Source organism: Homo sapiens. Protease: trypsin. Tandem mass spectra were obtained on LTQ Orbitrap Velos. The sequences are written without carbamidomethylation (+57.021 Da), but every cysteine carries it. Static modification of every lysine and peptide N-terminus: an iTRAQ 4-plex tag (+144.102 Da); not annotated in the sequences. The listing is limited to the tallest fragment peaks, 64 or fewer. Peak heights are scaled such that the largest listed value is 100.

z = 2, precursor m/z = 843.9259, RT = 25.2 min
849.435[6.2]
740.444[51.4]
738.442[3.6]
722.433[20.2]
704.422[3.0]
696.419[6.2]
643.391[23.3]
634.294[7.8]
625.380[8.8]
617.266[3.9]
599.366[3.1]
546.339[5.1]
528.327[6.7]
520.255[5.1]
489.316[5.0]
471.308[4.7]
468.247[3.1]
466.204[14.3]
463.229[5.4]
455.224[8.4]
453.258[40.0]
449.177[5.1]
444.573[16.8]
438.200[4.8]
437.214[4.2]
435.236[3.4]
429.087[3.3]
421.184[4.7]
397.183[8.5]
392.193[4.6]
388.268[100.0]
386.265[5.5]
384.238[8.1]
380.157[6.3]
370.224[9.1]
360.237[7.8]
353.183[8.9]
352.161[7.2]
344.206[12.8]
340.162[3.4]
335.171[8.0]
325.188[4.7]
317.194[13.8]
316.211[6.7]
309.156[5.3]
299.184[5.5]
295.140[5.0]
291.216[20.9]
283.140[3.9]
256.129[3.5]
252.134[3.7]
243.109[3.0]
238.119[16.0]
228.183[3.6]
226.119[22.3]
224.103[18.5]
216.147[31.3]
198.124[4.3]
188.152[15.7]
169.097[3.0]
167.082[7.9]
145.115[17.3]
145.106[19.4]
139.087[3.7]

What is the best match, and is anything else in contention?
APAS[+79.9663]PGAGNPPGTPK 99%

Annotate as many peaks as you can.
y_1+ 291.216
y_2+ 388.268
y_3+ 489.316
y_4+ 546.339
y_5+ 643.391
y_6+ 740.444
b_1+ 216.147
b_3+ 384.238
y_3-H2O+ 471.308
y_4-H2O+ 528.327
y_5-H2O+ 625.380
y_6-H2O+ 722.433
b_4-H3PO4+ 453.258
b_9-H3PO4+ 849.435
a_1+ 188.152
PA internal 169.097
PGA internal 226.119
PGT-H2O internal 238.119
AGN internal 243.109
PPG internal 252.134
PGT internal 256.129
PGAG internal 283.140
NPP internal 309.156
AGNP internal 340.162
PPGT internal 353.183
PGAGN internal 397.183

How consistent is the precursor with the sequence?
That is an error of -0.5 ppm, since the calculated m/z is 843.9264.

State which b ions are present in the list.
b1 and b3.

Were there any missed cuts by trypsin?
Missed cleavages: none.

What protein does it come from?
Zinc finger protein 608 (ZNF608, Q9ULD9), residues 624 to 638.